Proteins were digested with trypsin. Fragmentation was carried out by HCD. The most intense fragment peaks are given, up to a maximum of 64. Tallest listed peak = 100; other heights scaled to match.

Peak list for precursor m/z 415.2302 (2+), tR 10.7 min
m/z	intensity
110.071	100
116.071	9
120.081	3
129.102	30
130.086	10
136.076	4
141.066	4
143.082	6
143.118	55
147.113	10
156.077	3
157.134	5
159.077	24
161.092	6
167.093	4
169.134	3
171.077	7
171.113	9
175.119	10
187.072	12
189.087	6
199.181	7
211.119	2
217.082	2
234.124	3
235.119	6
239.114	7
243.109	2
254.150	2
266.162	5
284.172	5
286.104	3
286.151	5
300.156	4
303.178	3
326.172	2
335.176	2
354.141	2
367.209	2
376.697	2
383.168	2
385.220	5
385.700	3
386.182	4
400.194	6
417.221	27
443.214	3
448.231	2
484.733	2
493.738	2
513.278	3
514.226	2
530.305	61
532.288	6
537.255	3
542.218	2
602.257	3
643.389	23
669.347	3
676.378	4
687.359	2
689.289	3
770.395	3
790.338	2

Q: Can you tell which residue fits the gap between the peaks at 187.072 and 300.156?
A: The peaks are 113.084 apart, matching leucine or isoleucine (L/I) with residue mass 113.084.

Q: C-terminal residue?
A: R, that is, arginine.

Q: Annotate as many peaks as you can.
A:
| m/z | ion |
|---|---|
| 175.119 | y1 |
| 303.178 | y2 |
| 417.221 | y3 |
| 530.305 | y4 |
| 643.389 | y5 |
| 187.072 | b2 |
| 300.156 | b3 |
| 286.151 | y2-NH3 |
| 400.194 | y3-NH3 |
| 513.278 | y4-NH3 |
| 159.077 | a2 |

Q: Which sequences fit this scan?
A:
1. DAIINQR: 99%

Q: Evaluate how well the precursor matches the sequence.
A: The computed m/z is 415.2300; the error is therefore +0.6 ppm.

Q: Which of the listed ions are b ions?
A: b2 and b3.

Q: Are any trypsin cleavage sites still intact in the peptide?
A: Count: 0.